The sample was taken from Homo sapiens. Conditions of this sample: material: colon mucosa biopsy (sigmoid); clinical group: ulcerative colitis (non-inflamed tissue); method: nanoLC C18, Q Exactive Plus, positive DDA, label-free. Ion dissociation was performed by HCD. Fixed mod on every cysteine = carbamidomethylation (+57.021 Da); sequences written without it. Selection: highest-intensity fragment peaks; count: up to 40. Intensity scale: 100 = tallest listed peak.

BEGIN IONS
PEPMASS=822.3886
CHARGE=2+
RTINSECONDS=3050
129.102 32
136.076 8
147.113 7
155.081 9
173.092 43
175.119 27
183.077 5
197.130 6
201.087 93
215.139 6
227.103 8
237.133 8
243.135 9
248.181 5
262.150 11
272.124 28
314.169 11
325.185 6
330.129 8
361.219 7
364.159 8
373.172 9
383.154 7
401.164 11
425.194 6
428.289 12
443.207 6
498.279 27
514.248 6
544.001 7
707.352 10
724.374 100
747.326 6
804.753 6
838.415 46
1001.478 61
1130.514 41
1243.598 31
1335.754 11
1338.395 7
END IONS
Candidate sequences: {"AEAELEYNPEHVSR": "99%"}
PTMs: none | Intensity explained: 83% | Protein's organism: Homo sapiens | Precursor neutral mass: 1642.763 Da | Order not fixed by the main ion series: A1-E2, P9-E10
Explained peaks: immonium Y 136.076, a(2) 173.092, y(1) 175.119, b(2)-H2O 183.077, b(2) 201.087, int(EL-CO) 215.139, int(PE) 227.103, int(HV) 237.133, int(EL) 243.135, y(2) 262.150, b(3) 272.124, int(AEL) 314.169, int(EAE) 330.129, y(3) 361.219, int(PEH) 364.159, a(4) 373.172, b(4)-H2O 383.154, b(4) 401.164, y(4) 498.279, b(5) 514.248, y(6)-NH3 707.352, y(6) 724.374, y(7) 838.415, y(8) 1001.478, y(9) 1130.514, y(10) 1243.598